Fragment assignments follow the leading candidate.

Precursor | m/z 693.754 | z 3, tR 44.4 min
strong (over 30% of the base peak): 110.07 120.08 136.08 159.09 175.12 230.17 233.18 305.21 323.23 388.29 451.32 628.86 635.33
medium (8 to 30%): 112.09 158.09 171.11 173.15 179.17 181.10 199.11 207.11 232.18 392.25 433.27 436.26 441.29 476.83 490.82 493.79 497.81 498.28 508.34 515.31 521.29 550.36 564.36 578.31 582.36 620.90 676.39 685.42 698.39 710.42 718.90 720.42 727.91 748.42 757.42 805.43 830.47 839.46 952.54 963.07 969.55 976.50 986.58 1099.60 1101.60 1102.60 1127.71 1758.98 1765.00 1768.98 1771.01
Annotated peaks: y1 = 451.32, y2 = 582.36, y3 = 710.42, y4 = 839.46, y5 = 952.54, b3++ = 441.29, b4++ = 490.82, b5 = 1127.71, b5++ = 564.36, b6++ = 620.90, b7++ = 685.42, imm(F) = 120.08, whole tag = 305.21
Assignment: (tmtpro)-GK(tmtpro)SVFLEQMK(tmtpro)
Estimated confidence: 0.99
Chemical formula: C76[13C]21H162N16[15N]6O24S
Calculated mass: 2078.2380 Da
Explained intensity: 25%
Bond coverage: 7 of 9
Observed mass: 2078.240 Da
Order not fixed by the main ion series: G1-S3

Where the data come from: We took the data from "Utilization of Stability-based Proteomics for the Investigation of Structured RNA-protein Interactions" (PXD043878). Biological source: Homo sapiens. Digestion enzyme: trypsin. Spectra were acquired by HCD fragmentation; the instrument was Orbitrap Exploris 480.